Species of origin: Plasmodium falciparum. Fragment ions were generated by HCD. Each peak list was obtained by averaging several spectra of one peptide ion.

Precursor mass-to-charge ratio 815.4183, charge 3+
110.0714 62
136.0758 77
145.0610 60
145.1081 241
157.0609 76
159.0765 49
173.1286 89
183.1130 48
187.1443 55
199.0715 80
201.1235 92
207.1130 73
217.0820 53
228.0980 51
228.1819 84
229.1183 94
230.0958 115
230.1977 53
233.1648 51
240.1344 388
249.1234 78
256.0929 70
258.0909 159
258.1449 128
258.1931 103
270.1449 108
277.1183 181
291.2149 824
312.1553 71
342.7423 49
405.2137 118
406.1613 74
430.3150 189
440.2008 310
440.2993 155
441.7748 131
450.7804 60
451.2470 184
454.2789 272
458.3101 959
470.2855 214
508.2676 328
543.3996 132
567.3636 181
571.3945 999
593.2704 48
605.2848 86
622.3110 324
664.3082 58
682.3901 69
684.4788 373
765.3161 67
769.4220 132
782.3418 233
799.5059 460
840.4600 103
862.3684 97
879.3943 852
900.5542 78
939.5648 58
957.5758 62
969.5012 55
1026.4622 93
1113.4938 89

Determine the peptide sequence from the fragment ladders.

The precursor sits at m/z 815.4183 with charge 3+, so the neutral mass is 2443.233 Da.

From the C-terminus, the y series, with water plus one proton (19.018) as its origin:
y1 291.2149: +272.1971 = K(+144.10)
y(n) 451.2470: +160.0321 = a gap (could be C + G, in either order)
y(n) 508.2676: +57.0206 = G
y(n) 622.3110: +114.0434 = N
y(n) 782.3418: +160.0308 = a gap (could be C + G, in either order)
y(n) 879.3943: +97.0525 = P
y(n) 1026.4622: +147.0679 = F
y(n) 1113.4938: +87.0316 = S
From the final y ion to the whole peptide (MH+): 1330.75 = an open gap

The b ions, taken from the N-terminus, build up from a proton (1.007):
b1 258.1931: +257.1858 = L/I with the terminal +144.10
b3 458.3101: +200.1170 = a gap (could be L/I + S, or T + V, in either order)
b4 571.3945: +113.0844 = L/I
b5 684.4788: +113.0843 = L/I
b6 799.5059: +115.0271 = D
b7 900.5542: +101.0483 = T
b8 957.5758: +57.0216 = G

Joining the ladders at b 957.5758 and y 1113.4938: 374.18 = an open gap

Combined: [+144.1021]-L[200.1170]LLDTG[374.18]SFP[160.0308]NG[160.0321]K[+144.1021]. These steps give only the mass of each gap. Read L as L or I.

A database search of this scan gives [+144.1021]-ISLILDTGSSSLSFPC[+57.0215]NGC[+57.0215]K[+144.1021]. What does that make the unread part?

Gap 200.1170 -> SL (200.116)
Gap 374.18 -> SSSL (374.180)
Gap 160.0308 -> C[+57.0215] (160.031)
Gap 160.0321 -> C[+57.0215] (160.031)
Peptide mass: 2443.233 Da (calculated).

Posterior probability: 99%
Ions assigned:
ion	m/z
b(4)	571.3945
b(3)	458.3101
y(6)	879.3943
y(1)	291.2149
b(6)	799.5059
b(5)	684.4788
y(3)	508.2676
y(4)	622.3110
y(6)^2+	440.2008
intact tag	145.1081
y(5)	782.3418
a(3)	430.3150
y(2)	451.2470
internal-PC[+57.0215]	258.0909
b(3)-H2O	440.2993
a(4)	543.3996
internal-PC[+57.0215]-CO	230.0958
b(1)	258.1931
y(6)-NH3	862.3684
internal-LD	229.1183
y(7)	1026.4622
internal-SL	201.1235
internal-SL-CO	173.1286
y(8)	1113.4938
y(4)-NH3	605.2848
internal-DT-H2O	199.0715
b(7)	900.5542
y(5)-NH3	765.3161
b(8)	957.5758
internal-GS	145.0610
b(8)-H2O	939.5648
internal-DT	217.0820
a(1)	230.1977
internal-TG	159.0765
internal-SL-H2O	183.1130